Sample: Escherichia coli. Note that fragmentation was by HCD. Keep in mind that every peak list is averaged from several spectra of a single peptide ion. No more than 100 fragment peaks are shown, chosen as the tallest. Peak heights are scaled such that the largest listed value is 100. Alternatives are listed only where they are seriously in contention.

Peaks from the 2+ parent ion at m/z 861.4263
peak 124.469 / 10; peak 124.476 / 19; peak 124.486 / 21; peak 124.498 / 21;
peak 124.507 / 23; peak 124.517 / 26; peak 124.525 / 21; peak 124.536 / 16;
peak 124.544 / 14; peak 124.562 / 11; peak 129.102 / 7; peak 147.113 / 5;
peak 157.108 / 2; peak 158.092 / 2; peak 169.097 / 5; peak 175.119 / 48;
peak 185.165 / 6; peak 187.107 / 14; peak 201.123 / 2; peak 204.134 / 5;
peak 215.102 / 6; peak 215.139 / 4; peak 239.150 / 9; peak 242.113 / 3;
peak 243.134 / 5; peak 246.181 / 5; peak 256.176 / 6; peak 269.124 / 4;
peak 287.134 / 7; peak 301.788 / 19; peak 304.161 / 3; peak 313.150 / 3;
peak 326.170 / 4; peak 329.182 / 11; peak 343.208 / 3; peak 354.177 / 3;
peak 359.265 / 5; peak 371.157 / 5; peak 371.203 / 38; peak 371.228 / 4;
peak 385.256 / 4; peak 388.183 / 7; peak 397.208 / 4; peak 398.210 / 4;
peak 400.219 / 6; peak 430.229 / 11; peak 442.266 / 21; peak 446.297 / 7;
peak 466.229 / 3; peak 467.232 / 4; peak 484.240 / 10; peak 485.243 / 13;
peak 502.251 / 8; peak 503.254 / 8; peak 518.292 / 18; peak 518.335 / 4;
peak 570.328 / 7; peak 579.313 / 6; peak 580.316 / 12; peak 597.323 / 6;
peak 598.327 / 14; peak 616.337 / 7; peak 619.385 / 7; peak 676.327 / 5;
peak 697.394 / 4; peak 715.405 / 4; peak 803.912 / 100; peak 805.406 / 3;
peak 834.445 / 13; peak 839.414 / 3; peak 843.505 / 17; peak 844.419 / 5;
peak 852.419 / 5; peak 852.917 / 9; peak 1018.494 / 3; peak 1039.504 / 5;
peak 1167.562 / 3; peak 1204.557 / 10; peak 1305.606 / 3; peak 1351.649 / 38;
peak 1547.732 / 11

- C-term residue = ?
  R = arginine.

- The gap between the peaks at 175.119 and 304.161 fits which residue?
  A difference of 129.042 is observed; it matches glutamate (E), residue mass 129.043.

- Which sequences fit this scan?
  DVRPSGASFTGETIER - very high, 99%

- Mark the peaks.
  y1-H2O 157.108, y1-NH3 158.092, y1 175.119, a2 187.107, b2 215.102, PSG internal 242.113, y2-NH3 287.134, y2 304.161, PSGA internal 313.150, a3 343.208, b3-NH3 354.177, b3 371.203, RPSG internal 398.210, y3-NH3 400.219, y4 518.292, y13^2+ 676.327, y15^2+ 803.912, y7 805.406, p-H2O^2+ 852.419, p-NH3^2+ 852.917, b10 1018.494, y9 1039.504, y11 1167.562, b12 1204.557, b13 1305.606, y13 1351.649, b15 1547.732

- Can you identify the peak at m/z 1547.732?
  The peak at m/z 1547.732 comes from b15, that is, the first 15 residues (DVRPSGASFTGETIE), charge 1+.